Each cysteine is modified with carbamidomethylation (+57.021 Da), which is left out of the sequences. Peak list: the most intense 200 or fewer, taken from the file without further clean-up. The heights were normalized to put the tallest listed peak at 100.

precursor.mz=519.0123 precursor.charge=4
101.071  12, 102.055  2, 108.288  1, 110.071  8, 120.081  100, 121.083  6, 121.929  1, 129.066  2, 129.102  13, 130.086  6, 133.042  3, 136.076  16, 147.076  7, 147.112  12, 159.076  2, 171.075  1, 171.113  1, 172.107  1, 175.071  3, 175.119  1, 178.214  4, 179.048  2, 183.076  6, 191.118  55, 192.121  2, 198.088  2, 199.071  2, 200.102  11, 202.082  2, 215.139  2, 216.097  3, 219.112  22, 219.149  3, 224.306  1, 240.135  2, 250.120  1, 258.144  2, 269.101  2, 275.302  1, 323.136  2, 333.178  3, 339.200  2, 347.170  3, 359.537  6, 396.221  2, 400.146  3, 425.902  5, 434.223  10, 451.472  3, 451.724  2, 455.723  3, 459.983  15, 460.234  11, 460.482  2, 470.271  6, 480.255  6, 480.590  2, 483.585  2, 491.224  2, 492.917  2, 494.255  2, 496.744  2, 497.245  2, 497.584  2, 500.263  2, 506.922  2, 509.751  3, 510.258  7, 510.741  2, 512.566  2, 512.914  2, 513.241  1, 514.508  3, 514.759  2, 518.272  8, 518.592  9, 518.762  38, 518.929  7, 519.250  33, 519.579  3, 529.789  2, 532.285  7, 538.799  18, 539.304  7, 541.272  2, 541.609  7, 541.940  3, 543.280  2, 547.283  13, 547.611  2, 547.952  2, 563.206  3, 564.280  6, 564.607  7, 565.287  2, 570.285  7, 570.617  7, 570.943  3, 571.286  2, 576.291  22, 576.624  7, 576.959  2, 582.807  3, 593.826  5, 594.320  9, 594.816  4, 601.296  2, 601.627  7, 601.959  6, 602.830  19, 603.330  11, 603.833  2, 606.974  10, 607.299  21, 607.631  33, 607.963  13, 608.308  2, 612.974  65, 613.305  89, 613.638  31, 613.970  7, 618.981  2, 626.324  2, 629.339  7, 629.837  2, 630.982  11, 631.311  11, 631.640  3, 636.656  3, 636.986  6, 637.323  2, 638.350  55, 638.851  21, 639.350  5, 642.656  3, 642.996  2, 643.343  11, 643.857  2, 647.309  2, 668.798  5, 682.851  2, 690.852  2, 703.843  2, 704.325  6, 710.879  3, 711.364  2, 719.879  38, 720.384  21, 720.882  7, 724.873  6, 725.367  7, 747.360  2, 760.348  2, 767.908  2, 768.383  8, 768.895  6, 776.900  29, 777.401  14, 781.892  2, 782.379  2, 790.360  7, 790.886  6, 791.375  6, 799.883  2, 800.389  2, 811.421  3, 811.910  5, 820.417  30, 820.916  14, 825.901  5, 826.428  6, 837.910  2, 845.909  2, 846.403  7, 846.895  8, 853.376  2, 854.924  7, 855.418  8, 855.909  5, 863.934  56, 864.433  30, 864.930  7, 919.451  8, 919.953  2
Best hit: FAQSSNYAQHLRVHTGEK, 99%
Modified residues: none
Elemental formula: C90H137N29O28
Calculated mass: 2072.0188 Da
Precursor mass error: +0.6 ppm
Observed mass: 2072.020 Da
Order taken from the database: L11-H14, G16-E17
Fragment matches: 101.07 [imm(Q)], 102.06 [imm(E)], 110.07 [imm(H)], 120.08 [imm(F)], 121.08 [imm(F) M+1], 129.10 [y1-18], 130.09 [y1-17], 136.08 [imm(Y)], 147.08 [int. SS-28], 147.11 [y1], 159.08 [int. TG], 172.11 [int. AQ-28], 175.07 [int. SS], 191.12 [a2], 192.12 [a2 M+1], 198.09 [int. QS-18], 200.10 [int. AQ], 202.08 [int. SN], 216.10 [int. QS], 219.11 [b2], 258.14 [y2-18], 333.18 [y3], 347.17 [b3], 359.54 [y9^3+], 425.90 [y11^3+], 434.22 [y4], 470.27 [y8^2+], 480.26 [y12^3+], 480.59 [y12^3+ M+1], 514.51 [parent-18^4+], 514.76 [parent-17^4+], 538.80 [y9^2+], 539.30 [y9^2+ M+1], 576.29 [y15^3+], 576.62 [y15^3+ M+1], 576.96 [y15^3+ M+2], 593.83 [y10-18^2+], 594.32 [y10-17^2+], 594.82 [y10-17^2+ M+1], 602.83 [y10^2+], 603.33 [y10^2+ M+1], 603.83 [y10^2+ M+2], 618.98 [y16^3+], 629.34 [y11-18^2+], 629.84 [y11-18^2+ M+1], 638.35 [y11^2+], 638.85 [y11^2+ M+1], 639.35 [y11^2+ M+2], 642.66 [y17^3+], 643.00 [y17^3+ M+1], 710.88 [y12-18^2+], 711.36 [y12-17^2+], 719.88 [y12^2+], 720.38 [y12^2+ M+1], 720.88 [y12^2+ M+2], 768.38 [y13-17^2+], 768.90 [y13-17^2+ M+1], 776.90 [y13^2+], 777.40 [y13^2+ M+1], 854.92 [y15-18^2+], 855.42 [y15-17^2+], 855.91 [y15-17^2+ M+1], 863.93 [y15^2+], 864.43 [y15^2+ M+1], 864.93 [y15^2+ M+2], 919.45 [y16-17^2+], 919.95 [y16-17^2+ M+1]

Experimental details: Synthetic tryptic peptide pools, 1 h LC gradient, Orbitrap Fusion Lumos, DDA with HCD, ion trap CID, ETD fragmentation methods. The sample: run type: standard; material: synthetic tryptic peptide pool. The data were collected using HCD fragmentation. Origin: chemical peptide synthesis.